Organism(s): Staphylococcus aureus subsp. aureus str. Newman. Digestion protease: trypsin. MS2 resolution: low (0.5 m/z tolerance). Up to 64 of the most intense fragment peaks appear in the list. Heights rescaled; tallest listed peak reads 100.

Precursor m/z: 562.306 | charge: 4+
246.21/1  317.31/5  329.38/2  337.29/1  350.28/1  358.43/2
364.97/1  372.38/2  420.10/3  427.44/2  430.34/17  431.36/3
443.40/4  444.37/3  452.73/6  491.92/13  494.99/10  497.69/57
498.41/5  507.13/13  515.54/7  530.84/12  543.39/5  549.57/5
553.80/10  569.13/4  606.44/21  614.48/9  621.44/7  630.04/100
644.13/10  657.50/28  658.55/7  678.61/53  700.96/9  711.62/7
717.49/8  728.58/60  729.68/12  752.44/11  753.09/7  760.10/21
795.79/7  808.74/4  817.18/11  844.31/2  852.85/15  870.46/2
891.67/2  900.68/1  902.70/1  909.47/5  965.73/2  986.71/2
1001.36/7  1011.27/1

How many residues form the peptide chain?
Number of residues: 21.

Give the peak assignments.
317.31 y3, 372.38 b7 2+, 430.34 y4, 431.36 y4 isotope, 494.99 y9 2+, 498.41 b5-NH3, 507.13 b14 3+ or b10-NH3 2+, 530.84 b15 3+, 606.44 b17 3+, 614.48 b6, 630.04 b12 2+, 644.13 b18 3+, 657.50 y6, 658.55 y6 isotope, 678.61 b13 2+, 711.62 y7-NH3, 728.58 y7, 729.68 y7 isotope, 752.44 y14 2+, 760.10 b14 2+, 817.18 y15 2+, 852.85 b16 2+, 891.67 y8, 1001.36 b19 2+

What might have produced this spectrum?
KDSIAVESAKDNPYANLIAVK
Estimated confidence: 99%